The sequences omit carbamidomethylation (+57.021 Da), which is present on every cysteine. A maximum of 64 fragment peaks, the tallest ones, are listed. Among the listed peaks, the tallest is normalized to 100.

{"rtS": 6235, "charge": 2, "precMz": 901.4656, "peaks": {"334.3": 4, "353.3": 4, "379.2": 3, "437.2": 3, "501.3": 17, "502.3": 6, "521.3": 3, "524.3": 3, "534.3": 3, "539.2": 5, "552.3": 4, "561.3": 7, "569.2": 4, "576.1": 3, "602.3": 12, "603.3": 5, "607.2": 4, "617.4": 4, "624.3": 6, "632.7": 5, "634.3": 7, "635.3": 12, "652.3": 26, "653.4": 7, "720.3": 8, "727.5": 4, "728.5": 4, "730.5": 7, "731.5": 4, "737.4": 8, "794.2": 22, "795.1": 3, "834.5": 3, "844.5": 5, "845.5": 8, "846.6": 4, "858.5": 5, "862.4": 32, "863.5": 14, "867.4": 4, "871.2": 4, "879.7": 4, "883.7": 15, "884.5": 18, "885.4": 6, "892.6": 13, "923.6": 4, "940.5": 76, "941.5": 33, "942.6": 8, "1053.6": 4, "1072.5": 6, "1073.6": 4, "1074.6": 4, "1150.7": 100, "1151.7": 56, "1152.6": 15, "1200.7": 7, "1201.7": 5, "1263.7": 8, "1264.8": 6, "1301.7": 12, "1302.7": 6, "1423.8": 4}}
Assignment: SQYCLPLPLQTPTQR (99%)
PTMs: only the fixed ones; Calculated monoisotopic mass: 1800.9193 Da; Error: -1.4 ppm; Bonds covered: 9 of 14; Measured neutral mass: 1800.917 Da; Order not shown by the fragments: S1-Q2, P8-L9, P12-R15
Labelled peaks:
- 379.2: b3
- 501.3: y4
- 502.3: y4 iso1
- 521.3: b4-H2O
- 539.2: b4
- 602.3: y5
- 603.3: y5 iso1
- 624.3: a5
- 634.3: b5-H2O
- 635.3: b5-NH3
- 652.3: b5
- 653.4: b5 iso1
- 730.5: y6
- 731.5: y6 iso1
- 794.2: y13++
- 834.5: a7
- 844.5: b7-H2O
- 845.5: b7-NH3
- 846.6: b7-NH3 iso1
- 862.4: b7
- 863.5: b7 iso1
- 892.6: p-H2O++
- 923.6: y8-NH3
- 940.5: y8
- 941.5: y8 iso1
- 1053.6: y9
- 1072.5: b9
- 1073.6: b9 iso1
- 1150.7: y10
- 1151.7: y10 iso1
- 1200.7: b10
- 1201.7: b10 iso1
- 1263.7: y11
- 1264.8: y11 iso1
- 1301.7: b11
- 1302.7: b11 iso1
- 1423.8: y12

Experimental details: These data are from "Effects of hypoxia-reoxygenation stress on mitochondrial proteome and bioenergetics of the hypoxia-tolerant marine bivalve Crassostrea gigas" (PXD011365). Sample from Magallana gigas. Sample conditions: material: gill mitochondria; extract: phosphoprotein-enriched mitochondrial proteins. Proteins were subjected to digestion with trypsin. Fragmentation was carried out by CID. The fragment scans are low resolution (about ±0.5 m/z).